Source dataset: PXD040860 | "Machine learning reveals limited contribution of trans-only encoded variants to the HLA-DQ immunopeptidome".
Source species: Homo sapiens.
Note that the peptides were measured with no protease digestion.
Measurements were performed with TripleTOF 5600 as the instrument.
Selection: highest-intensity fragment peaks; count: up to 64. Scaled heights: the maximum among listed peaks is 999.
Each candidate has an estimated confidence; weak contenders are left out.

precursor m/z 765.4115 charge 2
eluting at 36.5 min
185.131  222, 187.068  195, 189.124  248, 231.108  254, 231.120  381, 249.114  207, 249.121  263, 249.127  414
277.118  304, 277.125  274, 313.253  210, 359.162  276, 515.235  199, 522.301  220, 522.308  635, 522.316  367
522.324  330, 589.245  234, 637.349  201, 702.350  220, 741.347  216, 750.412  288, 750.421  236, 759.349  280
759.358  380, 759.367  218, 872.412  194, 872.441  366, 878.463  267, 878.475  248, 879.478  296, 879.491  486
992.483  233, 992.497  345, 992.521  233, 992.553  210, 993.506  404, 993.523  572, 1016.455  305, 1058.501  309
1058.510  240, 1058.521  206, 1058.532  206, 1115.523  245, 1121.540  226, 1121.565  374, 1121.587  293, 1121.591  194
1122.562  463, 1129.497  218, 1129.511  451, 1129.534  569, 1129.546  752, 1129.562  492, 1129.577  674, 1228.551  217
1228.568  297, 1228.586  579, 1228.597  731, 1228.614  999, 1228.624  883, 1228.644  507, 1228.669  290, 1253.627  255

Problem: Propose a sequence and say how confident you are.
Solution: DKDTELGIADAVIAV
Chance of being right: 0.99

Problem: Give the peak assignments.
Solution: y2 189.124; b3 359.162; b5 589.245; b6 702.350; b7-H2O 741.347; b7 759.349; b8 872.441; b10 1058.501; b11 1129.534; b12 1228.614

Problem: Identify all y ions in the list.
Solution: y2.